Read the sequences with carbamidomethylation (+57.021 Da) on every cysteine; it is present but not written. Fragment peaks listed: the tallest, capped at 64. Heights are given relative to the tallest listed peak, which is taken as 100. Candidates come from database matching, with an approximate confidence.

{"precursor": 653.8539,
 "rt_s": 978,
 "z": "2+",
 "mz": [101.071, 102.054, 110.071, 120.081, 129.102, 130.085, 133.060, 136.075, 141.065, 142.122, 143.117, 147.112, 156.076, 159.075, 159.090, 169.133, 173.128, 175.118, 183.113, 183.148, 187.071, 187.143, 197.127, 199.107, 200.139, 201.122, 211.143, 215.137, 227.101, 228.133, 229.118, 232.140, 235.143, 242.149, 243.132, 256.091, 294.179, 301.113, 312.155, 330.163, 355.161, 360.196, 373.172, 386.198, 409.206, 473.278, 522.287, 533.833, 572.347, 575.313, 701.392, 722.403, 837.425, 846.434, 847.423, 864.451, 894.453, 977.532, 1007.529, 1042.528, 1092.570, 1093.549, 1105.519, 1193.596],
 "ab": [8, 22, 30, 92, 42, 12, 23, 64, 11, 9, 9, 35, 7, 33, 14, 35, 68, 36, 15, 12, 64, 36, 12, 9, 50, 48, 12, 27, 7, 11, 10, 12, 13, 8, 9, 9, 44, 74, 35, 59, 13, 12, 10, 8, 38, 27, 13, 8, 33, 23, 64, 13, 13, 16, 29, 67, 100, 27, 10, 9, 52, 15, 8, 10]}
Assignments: -
Best hit: unassigned
Measured neutral mass: 1305.693 Da

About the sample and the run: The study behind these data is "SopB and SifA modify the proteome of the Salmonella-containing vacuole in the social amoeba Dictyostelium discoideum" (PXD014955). The study covers Dictyostelium discoideum and Salmonella enterica subsp. enterica serovar Typhimurium str. 14028S. Experimental condition: fraction: gel slice 2. Protein cleavage by trypsin. Fragmentation by HCD; spectra measured on Q Exactive.